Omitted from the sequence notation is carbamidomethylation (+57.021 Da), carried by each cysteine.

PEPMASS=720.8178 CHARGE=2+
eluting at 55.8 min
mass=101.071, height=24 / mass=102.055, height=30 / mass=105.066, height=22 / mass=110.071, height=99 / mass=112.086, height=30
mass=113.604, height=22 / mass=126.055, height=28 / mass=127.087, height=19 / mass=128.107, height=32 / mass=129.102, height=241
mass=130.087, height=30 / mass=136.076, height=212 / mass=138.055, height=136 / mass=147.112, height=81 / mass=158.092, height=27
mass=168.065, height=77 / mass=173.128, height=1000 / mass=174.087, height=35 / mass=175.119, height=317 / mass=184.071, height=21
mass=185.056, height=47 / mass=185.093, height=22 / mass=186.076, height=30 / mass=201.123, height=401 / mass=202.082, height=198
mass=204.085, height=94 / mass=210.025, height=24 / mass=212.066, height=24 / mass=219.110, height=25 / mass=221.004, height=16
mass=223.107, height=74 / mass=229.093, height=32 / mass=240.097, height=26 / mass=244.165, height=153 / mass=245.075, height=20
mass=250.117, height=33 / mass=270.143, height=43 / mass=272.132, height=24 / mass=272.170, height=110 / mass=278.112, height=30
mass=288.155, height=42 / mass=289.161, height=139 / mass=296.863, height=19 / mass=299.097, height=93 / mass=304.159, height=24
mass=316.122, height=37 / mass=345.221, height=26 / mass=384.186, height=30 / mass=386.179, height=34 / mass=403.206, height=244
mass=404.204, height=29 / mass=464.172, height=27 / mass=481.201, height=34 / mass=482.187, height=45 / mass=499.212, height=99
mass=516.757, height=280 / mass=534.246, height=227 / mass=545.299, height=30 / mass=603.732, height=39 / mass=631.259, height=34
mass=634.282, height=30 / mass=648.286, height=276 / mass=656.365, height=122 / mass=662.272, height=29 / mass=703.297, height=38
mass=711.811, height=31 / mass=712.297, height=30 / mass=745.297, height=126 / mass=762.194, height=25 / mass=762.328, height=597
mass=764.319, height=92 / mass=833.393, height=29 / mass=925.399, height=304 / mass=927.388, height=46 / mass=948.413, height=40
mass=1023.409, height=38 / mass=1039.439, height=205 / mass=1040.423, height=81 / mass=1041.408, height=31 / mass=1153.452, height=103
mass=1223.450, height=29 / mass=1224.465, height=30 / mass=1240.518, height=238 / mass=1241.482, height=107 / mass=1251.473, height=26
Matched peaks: {"173.128": "a(2)", "762.328": "y(6)", "201.123": "b(2)", "175.119": "y(1)", "925.399": "y(7)", "648.286": "y(5)", "403.206": "y(3)", "1240.518": "y(10)", "534.246": "y(4)", "136.076": "Y immonium", "1039.439": "y(8)", "202.082": "internal SN", "289.161": "y(2)", "745.297": "y(6)-NH3", "499.212": "b(5)-NH3", "270.143": "b(3)-H2O", "288.155": "b(3)", "316.122": "internal SNN", "174.087": "internal SN-CO", "386.179": "y(3)-NH3", "631.259": "y(5)-NH3", "250.117": "internal NY-CO", "229.093": "internal NN", "711.811": "precursor-H2O^2", "712.297": "precursor-NH3^2", "384.186": "b(4)-H2O", "112.086": "R-NH3 immonium", "278.112": "internal NY", "662.272": "b(6)-NH3", "158.092": "y(1)-NH3", "272.132": "y(2)-NH3", "184.071": "internal SN-H2O"}
Ranked matches:
1. SLSNNYNNMNNR (confidence 0.99)
Mods: none
Chemical formula: C56H89N21O22S
Intensity explained: 63%
Bonds covered: 10 of 11
Residues whose order the peaks leave open: S1-L2

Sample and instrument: Sample origin: Homo sapiens. Fragment ions were generated by HCD.